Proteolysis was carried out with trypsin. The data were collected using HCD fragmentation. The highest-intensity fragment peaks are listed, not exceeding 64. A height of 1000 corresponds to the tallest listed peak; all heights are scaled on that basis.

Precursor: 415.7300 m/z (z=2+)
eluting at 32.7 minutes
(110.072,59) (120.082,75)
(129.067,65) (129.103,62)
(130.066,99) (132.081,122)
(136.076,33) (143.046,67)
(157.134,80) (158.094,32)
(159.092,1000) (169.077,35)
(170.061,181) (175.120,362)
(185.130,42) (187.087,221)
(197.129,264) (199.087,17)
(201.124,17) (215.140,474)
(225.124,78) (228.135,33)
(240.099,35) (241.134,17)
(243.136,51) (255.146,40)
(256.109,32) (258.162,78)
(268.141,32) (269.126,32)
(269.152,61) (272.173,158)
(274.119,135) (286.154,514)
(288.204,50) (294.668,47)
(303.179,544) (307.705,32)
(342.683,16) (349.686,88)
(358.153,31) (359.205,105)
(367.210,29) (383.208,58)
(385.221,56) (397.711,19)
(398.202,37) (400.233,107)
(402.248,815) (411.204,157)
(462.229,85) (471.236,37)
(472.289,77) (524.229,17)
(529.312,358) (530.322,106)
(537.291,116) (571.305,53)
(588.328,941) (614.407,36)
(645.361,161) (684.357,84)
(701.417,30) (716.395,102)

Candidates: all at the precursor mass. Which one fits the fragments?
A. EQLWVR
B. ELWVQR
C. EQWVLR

Result: B, ELWVQR.

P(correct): 99%
Peaks accounted for:
159.092: Imm-W
588.328: y4
402.248: y3
303.179: y2
286.154: y2-NH3
215.140: a2
175.120: y1
411.204: b3-H2O
225.124: b2-H2O
385.221: y3-NH3
571.305: y4-NH3
243.136: b2
294.668: y4^2
228.135: int VQ
158.094: y1-NH3
701.417: y5